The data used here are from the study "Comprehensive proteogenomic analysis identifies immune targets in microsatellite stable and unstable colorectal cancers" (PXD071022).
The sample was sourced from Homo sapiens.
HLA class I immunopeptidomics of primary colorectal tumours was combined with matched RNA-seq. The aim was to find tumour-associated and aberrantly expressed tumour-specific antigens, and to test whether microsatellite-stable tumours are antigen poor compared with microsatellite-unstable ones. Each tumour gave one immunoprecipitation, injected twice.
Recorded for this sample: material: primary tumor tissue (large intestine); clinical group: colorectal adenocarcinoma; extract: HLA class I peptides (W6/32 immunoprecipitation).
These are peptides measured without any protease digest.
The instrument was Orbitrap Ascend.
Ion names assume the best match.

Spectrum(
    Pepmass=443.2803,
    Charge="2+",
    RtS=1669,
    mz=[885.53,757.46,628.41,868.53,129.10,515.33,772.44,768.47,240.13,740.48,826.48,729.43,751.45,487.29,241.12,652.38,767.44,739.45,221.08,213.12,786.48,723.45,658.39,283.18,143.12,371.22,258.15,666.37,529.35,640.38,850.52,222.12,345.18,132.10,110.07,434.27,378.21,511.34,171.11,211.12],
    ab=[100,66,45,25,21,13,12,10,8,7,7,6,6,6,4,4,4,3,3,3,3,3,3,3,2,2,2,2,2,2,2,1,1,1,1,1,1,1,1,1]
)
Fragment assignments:
757.46,y7
628.41,y6
515.33,y5
768.47,b7
240.13,b2-H2O
740.48,a7
751.45,b7-NH3
241.12,b2-NH3
652.38,b6-NH3
739.45,y7-H2O
213.12,b4-NH3^2
143.12,int AV-CO
258.15,b2
434.27,precursor-H2O^2
171.11,int AV
Top candidate: KEIARAVV
Conf.: 45%
Alternatives: KELLQRV (30%); KELINRI (15%); KELVQRL (10%)
The fragments do not clearly separate these candidates.